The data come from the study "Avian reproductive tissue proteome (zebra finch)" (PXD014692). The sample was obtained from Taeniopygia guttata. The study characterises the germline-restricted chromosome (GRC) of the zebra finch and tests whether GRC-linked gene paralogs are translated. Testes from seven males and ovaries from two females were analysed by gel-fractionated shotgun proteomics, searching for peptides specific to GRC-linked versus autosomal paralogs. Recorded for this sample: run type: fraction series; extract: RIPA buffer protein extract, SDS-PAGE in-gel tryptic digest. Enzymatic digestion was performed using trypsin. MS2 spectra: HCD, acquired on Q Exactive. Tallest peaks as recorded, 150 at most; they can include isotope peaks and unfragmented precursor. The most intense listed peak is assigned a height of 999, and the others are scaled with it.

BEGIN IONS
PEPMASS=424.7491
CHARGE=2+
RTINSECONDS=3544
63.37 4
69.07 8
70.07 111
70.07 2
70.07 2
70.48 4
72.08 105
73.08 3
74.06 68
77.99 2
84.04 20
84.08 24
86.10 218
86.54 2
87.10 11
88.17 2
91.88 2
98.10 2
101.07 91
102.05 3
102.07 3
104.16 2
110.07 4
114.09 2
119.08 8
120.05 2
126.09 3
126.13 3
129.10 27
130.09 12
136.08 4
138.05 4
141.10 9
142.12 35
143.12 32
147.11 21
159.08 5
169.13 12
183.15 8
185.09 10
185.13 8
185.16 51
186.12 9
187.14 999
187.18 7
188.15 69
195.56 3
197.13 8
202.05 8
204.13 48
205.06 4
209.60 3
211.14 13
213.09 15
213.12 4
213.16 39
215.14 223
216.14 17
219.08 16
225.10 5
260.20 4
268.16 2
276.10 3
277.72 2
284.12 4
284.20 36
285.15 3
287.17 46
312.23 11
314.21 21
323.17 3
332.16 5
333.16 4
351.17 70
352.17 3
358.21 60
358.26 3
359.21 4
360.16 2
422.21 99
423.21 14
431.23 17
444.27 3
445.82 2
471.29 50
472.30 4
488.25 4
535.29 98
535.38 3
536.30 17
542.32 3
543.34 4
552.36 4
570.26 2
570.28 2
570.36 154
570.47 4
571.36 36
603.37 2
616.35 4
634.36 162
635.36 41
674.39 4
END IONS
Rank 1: TIVLAM[+15.9949]GK (confidence 99%)
Mods: oxidation on M6
Formula: C37H69N9O11S
Calculated mass: 847.4837 Da
Precursor error: -0.1 ppm
Backbone bonds with an ion: 6 of 7
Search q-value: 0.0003
Neutral mass: 847.484 Da
Order not fixed by the main ion series: T1-I2
Peaks accounted for: 187.14 -> a2, 215.14 -> b2, 86.10 -> imm. L/I, 634.36 -> y6, 570.36 -> y6-CH4SO, 72.08 -> imm. V, 422.21 -> y4, 535.29 -> y5, 351.17 -> y3, 188.15 -> a2 M+1, 74.06 -> a1, 358.21 -> y4-CH4SO, 185.16 -> internal IV-CO, 471.29 -> y5-CH4SO, 204.13 -> y2, 287.17 -> y3-CH4SO, 635.36 -> y6 M+1, 213.16 -> internal IV, 571.36 -> y6-CH4SO M+1, 284.20 -> internal VLA, 129.10 -> y1-H2O, 84.08 -> imm. K-NH3, 147.11 -> y1, 314.21 -> b3, 536.30 -> y5 M+1, 216.14 -> b2 M+1, 431.23 -> internal VLAM[+15.9949], 219.08 -> internal AM[+15.9949], 423.21 -> y4 M+1, 130.09 -> y1-NH3, 87.10 -> imm. L/I M+1, 186.12 -> y2-H2O, 185.13 -> internal LA, 197.13 -> b2-H2O, 332.16 -> internal LAM[+15.9949], 472.30 -> y5-CH4SO M+1, 359.21 -> y4-CH4SO M+1, 333.16 -> y3-H2O, 205.06 -> internal M[+15.9949]G, 352.17 -> y3 M+1, 276.10 -> internal AM[+15.9949]G, 73.08 -> imm. V M+1